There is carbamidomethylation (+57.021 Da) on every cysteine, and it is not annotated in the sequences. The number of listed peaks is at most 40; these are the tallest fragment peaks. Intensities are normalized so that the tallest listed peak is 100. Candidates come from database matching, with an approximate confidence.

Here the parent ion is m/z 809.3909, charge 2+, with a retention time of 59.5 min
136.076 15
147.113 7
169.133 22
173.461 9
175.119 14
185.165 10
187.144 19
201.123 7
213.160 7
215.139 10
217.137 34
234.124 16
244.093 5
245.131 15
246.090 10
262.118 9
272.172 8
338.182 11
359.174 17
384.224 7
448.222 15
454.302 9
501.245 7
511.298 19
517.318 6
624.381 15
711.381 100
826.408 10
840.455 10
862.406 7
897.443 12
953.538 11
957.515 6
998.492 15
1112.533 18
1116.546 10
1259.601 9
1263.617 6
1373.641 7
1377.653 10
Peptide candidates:
1. IMNFNTADPLYYR [almost certain]
Mods: none; Elemental formula: C74H108N18O21S; Calculated monoisotopic mass: 1616.7657 Da; Precursor error: +0.9 ppm; Explained intensity: 58%; Bond coverage: 10 of 12; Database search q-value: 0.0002; Precursor neutral mass: 1616.767 Da; Order not shown by the fragments: I1-M2, P9-L10
Interpreted peaks:
136.076 15 imm Y
147.113 7 ?
169.133 22 ?
173.461 9 ?
175.119 14 y1
185.165 10 ?
187.144 19 ?
201.123 7 ?
213.160 7 ?
215.139 10 ?
217.137 34 a2
234.124 16 int(NF-CO)
244.093 5 ?
245.131 15 b2
246.090 10 int(MN)
262.118 9 int(NF)
272.172 8 ?
338.182 11 y2
359.174 17 b3
384.224 7 ?
448.222 15 ?
454.302 9 ?
501.245 7 y3
511.298 19 ?
517.318 6 ?
624.381 15 ?
711.381 100 y5
826.408 10 y6
840.455 10 ?
862.406 7 ?
897.443 12 y7
953.538 11 ?
957.515 6 ?
998.492 15 y8
1112.533 18 y9
1116.546 10 ?
1259.601 9 y10
1263.617 6 ?
1373.641 7 y11
1377.653 10 ?

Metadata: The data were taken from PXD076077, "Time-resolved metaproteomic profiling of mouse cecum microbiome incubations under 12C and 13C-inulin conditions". Proteins were proteolysed with trypsin. Precursors were fragmented using HCD; instrument: Orbitrap Fusion.